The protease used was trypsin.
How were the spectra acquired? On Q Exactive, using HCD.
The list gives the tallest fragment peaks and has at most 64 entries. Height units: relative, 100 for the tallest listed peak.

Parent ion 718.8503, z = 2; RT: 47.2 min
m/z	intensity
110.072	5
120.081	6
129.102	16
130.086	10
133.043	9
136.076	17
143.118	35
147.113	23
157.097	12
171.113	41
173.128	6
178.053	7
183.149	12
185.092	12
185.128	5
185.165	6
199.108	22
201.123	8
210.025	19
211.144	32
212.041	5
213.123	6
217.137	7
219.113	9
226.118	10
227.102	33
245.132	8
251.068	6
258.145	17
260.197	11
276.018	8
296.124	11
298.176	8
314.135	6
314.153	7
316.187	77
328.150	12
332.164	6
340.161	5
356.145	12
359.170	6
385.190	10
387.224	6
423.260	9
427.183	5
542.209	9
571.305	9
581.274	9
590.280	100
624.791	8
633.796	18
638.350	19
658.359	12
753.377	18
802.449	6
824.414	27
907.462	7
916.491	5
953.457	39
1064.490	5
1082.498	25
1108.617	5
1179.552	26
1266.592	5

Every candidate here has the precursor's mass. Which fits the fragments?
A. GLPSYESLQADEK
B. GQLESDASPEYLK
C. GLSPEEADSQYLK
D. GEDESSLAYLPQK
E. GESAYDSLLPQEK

C (GLSPEEADSQYLK). Count of matched b and y ions: 6 for A, 3 for B, 14 for C, 1 for D and 1 for E.

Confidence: high, 99%
Peak assignments: 590.280 is y10²⁺; 171.113 is b2; 953.457 is y8; 143.118 is a2; 227.102 is internal-PE; 824.414 is y7; 1179.552 is y10; 1082.498 is y9; 147.113 is y1; 199.108 is internal-PE-CO; 638.350 is y5; 633.796 is y11²⁺; 753.377 is y6; 258.145 is b3; 136.076 is Imm-Y; 129.102 is y1-H2O; 185.092 is internal-SP; 157.097 is internal-SP-CO; 356.145 is internal-PEE; 260.197 is y2; 296.124 is internal-SPE-H2O; 130.086 is y1-NH3; 581.274 is y10-H2O²⁺; 423.260 is y3; 542.209 is internal-PEEAD; 201.123 is internal-LS; 298.176 is internal-LSP; 624.791 is y11-H2O²⁺; 173.128 is internal-LS-CO; 314.135 is internal-SPE; 1064.490 is y9-H2O; 427.183 is internal-PEEA; 1266.592 is y11